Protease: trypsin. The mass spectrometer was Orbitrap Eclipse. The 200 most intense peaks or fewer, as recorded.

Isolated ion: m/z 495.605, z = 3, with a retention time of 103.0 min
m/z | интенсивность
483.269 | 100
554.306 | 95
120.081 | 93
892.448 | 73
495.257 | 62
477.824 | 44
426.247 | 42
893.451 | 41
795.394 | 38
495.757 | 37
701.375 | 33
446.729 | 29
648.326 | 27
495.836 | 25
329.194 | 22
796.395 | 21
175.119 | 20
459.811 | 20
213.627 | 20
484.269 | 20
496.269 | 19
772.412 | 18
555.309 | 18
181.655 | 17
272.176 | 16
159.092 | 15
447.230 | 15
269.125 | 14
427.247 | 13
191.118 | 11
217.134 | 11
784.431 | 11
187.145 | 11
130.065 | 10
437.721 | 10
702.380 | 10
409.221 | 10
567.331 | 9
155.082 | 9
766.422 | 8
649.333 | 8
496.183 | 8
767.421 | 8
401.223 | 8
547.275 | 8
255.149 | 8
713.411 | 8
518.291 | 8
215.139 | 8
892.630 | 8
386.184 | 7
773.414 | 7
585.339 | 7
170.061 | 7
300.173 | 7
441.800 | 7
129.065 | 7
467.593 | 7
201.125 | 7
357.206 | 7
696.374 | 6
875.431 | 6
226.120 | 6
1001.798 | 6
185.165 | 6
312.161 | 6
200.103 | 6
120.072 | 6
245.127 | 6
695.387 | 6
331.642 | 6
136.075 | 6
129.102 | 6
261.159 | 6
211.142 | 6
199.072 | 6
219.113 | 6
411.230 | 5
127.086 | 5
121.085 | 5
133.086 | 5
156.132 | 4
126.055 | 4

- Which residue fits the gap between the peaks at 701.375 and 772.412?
  Measured gap 71.037 versus residue mass 71.037: a match to alanine (A).

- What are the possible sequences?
  WLTIAQAFAGPPGR
How sure: very high

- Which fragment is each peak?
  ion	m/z
imm F	120.081
imm F 13C	121.085
internal GP-CO	127.086
internal AG	129.065
internal GP	155.082
imm W	159.092
y1	175.119
internal LT-CO	187.145
internal AF-CO	191.118
internal AQ	200.103
y4 2+	213.627
internal LT	215.139
internal AF	219.113
internal AGP	226.120
a2	272.176
b2	300.173
y3-NH3	312.161
y3	329.194
b3	401.223
y4-NH3	409.221
y4	426.247
y4 13C	427.247
y5	483.269
y5 13C	484.269
y6	554.306
y6 13C	555.309
b5-H2O	567.331
b5	585.339
b6-H2O	695.387
b6-NH3	696.374
y7	701.375
y7 13C	702.380
b6	713.411
b7-H2O	766.422
b7-H2O 13C	767.421
y8	772.412
y8 13C	773.414
b7	784.431

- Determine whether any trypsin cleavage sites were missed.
  No, none.

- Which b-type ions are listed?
  b2, b3, b5, b6 and b7.

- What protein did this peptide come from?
  Uncharacterized protein Rv0036c (Rv0036c, P9WM91), residues 242 to 255.

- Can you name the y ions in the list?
  y1, y3, y4, y5, y6, y7 and y8.